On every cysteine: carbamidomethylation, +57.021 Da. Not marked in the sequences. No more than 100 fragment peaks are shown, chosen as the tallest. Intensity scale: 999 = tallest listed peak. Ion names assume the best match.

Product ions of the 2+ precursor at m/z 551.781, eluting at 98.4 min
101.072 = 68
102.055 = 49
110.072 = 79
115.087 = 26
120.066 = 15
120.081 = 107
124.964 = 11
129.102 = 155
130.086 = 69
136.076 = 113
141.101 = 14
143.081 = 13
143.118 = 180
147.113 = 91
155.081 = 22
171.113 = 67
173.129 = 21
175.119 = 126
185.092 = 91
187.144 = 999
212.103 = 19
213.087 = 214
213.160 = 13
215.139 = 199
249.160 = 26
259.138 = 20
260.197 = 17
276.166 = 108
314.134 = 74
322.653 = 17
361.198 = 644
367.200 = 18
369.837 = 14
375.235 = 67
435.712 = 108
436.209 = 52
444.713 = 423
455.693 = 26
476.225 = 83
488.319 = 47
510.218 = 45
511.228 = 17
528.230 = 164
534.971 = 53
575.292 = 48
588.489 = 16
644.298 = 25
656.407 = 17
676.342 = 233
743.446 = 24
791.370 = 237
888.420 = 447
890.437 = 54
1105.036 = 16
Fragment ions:
mz,ion
175.119,y1 +R
361.198,y2 +W
476.225,y3 +D
575.292,y4 +V
676.342,y5 +T
791.370,y6 +D
888.420,y7 +P
444.713,y7^2
215.139,b2 +TL
435.712,y7-18^2
187.144,a2
185.092,internal-PD-28
213.087,internal-PD
314.134,internal-PDT
528.230,internal-PDTVD
Rank 1: TLPDTVDWR
Match confidence: 99%
Mods: none | Elemental formula: C49H75N13O16 | Theoretical neutral mass: 1101.5455 Da | Intensity explained: 69% | Stretches of unproven order: T1-L2

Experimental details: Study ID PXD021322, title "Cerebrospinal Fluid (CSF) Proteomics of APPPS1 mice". Material from Mus musculus was analysed. The sample: material: cerebrospinal fluid; time: adult. For digestion, trypsin was used. Peptides were fragmented with HCD and the spectra were recorded on Q Exactive.